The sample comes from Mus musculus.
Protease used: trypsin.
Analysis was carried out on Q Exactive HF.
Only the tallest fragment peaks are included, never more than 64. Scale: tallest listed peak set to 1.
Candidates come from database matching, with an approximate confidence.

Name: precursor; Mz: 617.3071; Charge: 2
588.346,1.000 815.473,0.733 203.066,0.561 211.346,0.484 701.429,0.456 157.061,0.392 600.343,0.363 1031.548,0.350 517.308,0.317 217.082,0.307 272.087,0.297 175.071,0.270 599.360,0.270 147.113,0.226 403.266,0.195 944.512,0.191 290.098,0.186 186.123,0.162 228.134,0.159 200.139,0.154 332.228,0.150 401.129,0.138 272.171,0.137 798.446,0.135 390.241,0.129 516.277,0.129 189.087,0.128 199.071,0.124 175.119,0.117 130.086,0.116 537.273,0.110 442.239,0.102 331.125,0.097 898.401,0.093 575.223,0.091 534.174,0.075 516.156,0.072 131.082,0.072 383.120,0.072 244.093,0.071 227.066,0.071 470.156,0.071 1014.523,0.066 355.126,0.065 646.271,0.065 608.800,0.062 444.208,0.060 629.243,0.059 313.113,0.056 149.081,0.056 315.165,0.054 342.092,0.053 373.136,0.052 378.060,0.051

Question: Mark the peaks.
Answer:
147.113 y1 +K
332.228 y3 +GK
403.266 y4 +A
517.308 y5 +N
588.346 y6 +A
701.429 y7 +L
815.473 y8 +N
944.512 y9 +E
1031.548 y10 +S
516.277 y10++
203.066 b2 +SD
290.098 b3 +S
646.271 b6 +ENL
130.086 y1-NH3
798.446 y8-NH3
1014.523 y10-NH3
272.087 b3-H2O
401.129 b4-H2O
516.156 b5-NH3
629.243 b6-NH3
175.071 a2
186.123 int(GK)
189.087 int(SE-CO)
199.071 int(SE-H2O)
200.139 int(NL-CO)
217.082 int(SE)
228.134 int(NL)
244.093 int(EN)
313.113 int(SEN-H2O)
331.125 int(SEN)
444.208 int(SENL)

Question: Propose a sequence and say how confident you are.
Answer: SDSENLANAGKK (confident)

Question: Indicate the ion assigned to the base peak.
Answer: For m/z 588.346, the assignment is y6: the last 6 residues (ANAGKK), charge 1+.

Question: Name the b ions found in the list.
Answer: b2, b3 and b6.

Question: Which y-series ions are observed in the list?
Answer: y1, y3, y4, y5, y6, y7, y8, y9 and y10.